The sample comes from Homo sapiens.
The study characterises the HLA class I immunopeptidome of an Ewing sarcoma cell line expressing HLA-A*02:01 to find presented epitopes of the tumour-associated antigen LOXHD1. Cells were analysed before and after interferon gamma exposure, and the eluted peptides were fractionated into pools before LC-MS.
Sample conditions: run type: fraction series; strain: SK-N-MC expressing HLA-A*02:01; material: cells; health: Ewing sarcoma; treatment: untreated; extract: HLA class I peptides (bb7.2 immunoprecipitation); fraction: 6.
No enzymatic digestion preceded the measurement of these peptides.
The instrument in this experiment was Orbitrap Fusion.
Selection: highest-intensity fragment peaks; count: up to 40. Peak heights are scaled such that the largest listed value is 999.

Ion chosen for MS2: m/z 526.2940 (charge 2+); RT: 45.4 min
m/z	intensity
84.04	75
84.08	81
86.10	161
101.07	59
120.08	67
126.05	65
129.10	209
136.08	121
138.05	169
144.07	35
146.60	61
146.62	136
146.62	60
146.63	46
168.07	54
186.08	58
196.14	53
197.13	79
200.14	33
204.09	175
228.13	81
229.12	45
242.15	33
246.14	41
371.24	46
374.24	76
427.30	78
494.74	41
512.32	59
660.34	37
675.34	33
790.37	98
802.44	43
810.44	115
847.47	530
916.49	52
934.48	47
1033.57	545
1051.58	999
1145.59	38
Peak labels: 246.14 (y2 +QV), 374.24 (y3 +K), 810.44 (y7), 242.15 (b2 +QL), 228.13 (y2-H2O), 229.12 (y2-NH3), 660.34 (b6-H2O), 916.49 (b8-H2O), 101.07 (a1), 1051.58 (p), 84.04 (imm Q-NH3), 84.08 (imm K-NH3), 86.10 (imm L/I), 136.08 (imm Y)
Interpretation: QLSSYVKQV
Certainty: secure
Modifications: none; Elemental formula: C47H78N12O15; Calculated monoisotopic mass: 1050.5710 Da; Matched intensity: 41%; Backbone bonds with an ion: 3 of 8; Measured neutral mass: 1050.573 Da